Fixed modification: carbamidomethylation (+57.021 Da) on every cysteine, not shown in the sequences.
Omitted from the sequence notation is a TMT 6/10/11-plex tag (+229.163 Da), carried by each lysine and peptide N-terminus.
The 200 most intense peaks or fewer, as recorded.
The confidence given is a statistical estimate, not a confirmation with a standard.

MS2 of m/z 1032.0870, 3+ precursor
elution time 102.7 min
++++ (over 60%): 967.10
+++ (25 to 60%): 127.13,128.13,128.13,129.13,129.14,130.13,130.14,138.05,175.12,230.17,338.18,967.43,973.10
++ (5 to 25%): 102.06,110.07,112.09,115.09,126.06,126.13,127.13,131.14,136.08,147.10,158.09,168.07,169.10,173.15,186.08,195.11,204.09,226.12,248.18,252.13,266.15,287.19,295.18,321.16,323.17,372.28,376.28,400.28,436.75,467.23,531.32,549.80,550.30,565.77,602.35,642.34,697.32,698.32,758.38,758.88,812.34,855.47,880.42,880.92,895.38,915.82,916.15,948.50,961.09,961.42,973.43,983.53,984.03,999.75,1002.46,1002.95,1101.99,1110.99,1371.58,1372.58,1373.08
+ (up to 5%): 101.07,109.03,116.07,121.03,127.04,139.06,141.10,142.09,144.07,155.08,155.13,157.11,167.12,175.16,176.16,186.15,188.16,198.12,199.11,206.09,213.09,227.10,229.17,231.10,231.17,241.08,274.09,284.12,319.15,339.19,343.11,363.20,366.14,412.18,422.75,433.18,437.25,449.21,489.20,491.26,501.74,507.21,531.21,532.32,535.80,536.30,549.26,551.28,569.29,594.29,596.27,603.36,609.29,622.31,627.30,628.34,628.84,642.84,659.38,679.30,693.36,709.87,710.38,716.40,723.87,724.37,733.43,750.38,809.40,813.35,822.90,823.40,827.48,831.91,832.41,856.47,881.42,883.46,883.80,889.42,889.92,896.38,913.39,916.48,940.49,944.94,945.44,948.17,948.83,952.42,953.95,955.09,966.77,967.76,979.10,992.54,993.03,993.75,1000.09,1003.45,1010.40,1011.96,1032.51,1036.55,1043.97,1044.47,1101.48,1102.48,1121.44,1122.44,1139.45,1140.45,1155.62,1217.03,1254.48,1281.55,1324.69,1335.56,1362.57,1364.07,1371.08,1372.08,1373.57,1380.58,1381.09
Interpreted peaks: 127.13 = reporter ion; 128.13 = reporter ion; 130.14 = reporter ion; 130.13 = reporter ion; 129.13 = reporter ion; 230.17 = tag ion; 338.18 = y2; 128.13 = reporter ion; 129.14 = reporter ion; 175.12 = y1; 126.13 = reporter ion; 127.13 = reporter ion; 131.14 = reporter ion; 697.32 = y5; 880.92 = b15-H3PO4++ M+1; 136.08 = Y immonium; 436.75 = b7++; 880.42 = b15-H3PO4++; 1002.95 = b17-H3PO4++ M+1; 855.47 = b7-NH3; 549.80 = b9++; 400.28 = b2; 287.19 = b1; 467.23 = y3; 112.09 = R-NH3 immonium; 698.32 = y5 M+1; 758.88 = b13-H3PO4++ M+1; 158.09 = y1-NH3; 531.32 = b3; 550.30 = b9++ M+1; 1002.46 = b17-H3PO4++; 895.38 = y7-H3PO4; 642.34 = b11++; 102.06 = E immonium; 321.16 = y2-NH3; 812.34 = y6; 602.35 = b4; 758.38 = b13-H3PO4++; 372.28 = a2; 1139.45 = y9-H3PO4; 339.19 = y2 M+1; 642.84 = b11++ M+1; 856.47 = b7-NH3 M+1; 1140.45 = y9-H3PO4 M+1; 945.44 = b16-H3PO4++ M+1; 823.40 = b14-H3PO4++ M+1; 437.25 = b7++ M+1; 723.87 = b12++; 724.37 = b12++ M+1; 881.42 = b15-H3PO4++ M+2; 822.90 = b14-H3PO4++; 896.38 = y7-H3PO4 M+1; 101.07 = Q immonium; 716.40 = b6; 596.27 = y4; 1003.45 = b17-H3PO4++ M+2; 1010.40 = y8-H3PO4; 679.30 = y5-H2O; 1155.62 = b10; 659.38 = b5; 813.35 = y6 M+1; 231.17 = tag ion M+1; 284.12 = int. PEG; 412.18 = int. PEGQ; 449.21 = y3-H2O; 944.94 = b16-H3PO4++; 157.11 = y1-H2O; 1254.48 = y10-H3PO4; 603.36 = b4 M+1; 532.32 = b3 M+1
Peptide call: GLMAGGRPEGQYS(+79.97)EDEDT(+79.97)DTEEYR (prob. 0.99)
Molecular formula: C118[13C]4H187N32[15N]O55P2S | Error: +7.8 ppm | Share of listed intensity explained: 49% | Cleavages seen: 17 of 23 | From protein: Chaperone Ric-8A (Ric8a, Q3TIR3) | Taxon: Mus musculus | Neutral mass: 3093.239 Da

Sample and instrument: Origin (species): Mus musculus. The peptides come from proteins digested with trypsin. These are HCD spectra.